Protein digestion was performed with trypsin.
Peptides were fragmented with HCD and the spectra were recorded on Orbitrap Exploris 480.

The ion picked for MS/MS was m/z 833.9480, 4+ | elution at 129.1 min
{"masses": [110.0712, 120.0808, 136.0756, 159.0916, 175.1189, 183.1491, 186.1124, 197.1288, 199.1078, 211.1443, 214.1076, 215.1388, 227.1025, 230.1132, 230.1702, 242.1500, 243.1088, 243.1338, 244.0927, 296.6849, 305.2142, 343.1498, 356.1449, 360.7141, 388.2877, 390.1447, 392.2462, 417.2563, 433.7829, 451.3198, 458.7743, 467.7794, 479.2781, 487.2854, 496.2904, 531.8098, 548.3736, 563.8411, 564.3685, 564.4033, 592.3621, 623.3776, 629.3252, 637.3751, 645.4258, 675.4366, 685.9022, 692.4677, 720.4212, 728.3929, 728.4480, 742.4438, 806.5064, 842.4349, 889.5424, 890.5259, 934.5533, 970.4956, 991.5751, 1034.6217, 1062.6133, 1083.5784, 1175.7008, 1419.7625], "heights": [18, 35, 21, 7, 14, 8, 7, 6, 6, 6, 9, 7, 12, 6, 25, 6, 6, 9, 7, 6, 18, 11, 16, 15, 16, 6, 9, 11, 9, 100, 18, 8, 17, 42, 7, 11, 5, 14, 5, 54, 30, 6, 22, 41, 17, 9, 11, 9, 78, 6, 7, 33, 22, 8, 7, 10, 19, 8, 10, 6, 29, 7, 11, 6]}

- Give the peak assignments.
  175.1189	y1
629.3252	y5
728.3929	y6
842.4349	y7
970.4956	y8
1083.5784	y9
433.7829	b2++
563.8411	b4++
637.3751	b5++
685.9022	b6++
742.4438	b7++
356.1449	int PEE
120.0808	imm. F
136.0756	imm. Y
305.2142	tag ion

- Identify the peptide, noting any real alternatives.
  [TMTpro]-EK[TMTpro]PYFPIPEEYTFIQNVPLEDR (99%)
Further peaks fit a co-eluting peptide: [TMTpro]-SSIQITGALEDQM[Oxidation]NQLK[TMTpro], 3+, precursor 834.13. Ions: y1 451.3198, b2 479.2781, y2 564.4033, b3 592.3621, b4 720.4212, y4 806.5064, b6 934.5533, b7 991.5751, b8 1062.6133, b9 1175.7008, b11 1419.7625